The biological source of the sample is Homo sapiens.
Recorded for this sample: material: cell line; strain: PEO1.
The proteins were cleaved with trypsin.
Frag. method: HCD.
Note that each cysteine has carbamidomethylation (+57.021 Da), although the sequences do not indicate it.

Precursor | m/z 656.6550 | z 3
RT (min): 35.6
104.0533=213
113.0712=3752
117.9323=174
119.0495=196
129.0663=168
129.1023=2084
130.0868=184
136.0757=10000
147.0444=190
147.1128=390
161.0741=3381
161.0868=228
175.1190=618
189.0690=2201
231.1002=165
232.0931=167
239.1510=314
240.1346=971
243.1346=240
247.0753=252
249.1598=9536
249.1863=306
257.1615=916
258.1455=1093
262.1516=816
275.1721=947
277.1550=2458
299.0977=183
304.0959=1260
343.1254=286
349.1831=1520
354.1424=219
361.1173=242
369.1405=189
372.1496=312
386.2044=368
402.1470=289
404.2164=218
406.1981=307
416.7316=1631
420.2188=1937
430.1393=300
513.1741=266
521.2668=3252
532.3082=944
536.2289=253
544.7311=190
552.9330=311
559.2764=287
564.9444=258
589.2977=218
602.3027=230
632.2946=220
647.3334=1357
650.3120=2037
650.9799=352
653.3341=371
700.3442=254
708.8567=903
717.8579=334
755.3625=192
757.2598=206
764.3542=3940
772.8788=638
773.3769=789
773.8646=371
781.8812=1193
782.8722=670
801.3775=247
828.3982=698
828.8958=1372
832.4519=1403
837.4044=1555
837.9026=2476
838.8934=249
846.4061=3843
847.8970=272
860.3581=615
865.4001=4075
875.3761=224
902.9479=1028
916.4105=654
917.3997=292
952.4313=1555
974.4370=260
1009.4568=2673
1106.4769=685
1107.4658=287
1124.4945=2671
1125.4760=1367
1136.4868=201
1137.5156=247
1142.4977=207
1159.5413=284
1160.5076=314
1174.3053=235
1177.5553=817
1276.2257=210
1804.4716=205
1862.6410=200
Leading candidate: YLEEQKTEN(deam)GKDKEQK, almost certain, 99%
Chemical formula: C83H134N22O33
Explained intensity: 49%
Cleavages seen: 11 of 15
From protein: Thyroid hormone receptor-associated protein 3 (THRAP3, Q9Y2W1)
Protein's organism: Homo sapiens
Stretches of unproven order: E4-Q5, T7-N9, G10-K11
Peaks accounted for: 129.1023 [y1-H2O], 130.0868 [y1-NH3], 136.0757 [imm. Y], 147.1128 [y1], 243.1346 [int LE], 249.1598 [a2], 257.1615 [y2-H2O], 258.1455 [y2-NH3], 275.1721 [y2], 277.1550 [b2], 386.2044 [y3-H2O], 404.2164 [y3], 406.1981 [b3], 416.7316 [y7(2+)], 532.3082 [y4], 589.2977 [y10(2+)], 602.3027 [y15(3+)], 647.3334 [y5], 650.9799 [precursor-NH3(3+)], 653.3341 [y11(2+)], 708.8567 [y12-NH3(2+)], 772.8788 [y13-H2O(2+)], 773.3769 [b6-H2O], 773.8646 [b13-H2O(2+)], 781.8812 [y13(2+)], 782.8722 [b13(2+)], 832.4519 [y7], 837.4044 [y14-H2O(2+)], 837.9026 [y14-NH3(2+)], 838.8934 [b14-NH3(2+)], 846.4061 [y14(2+)], 902.9479 [y15(2+)], 1159.5413 [y10-H2O], 1177.5553 [y10]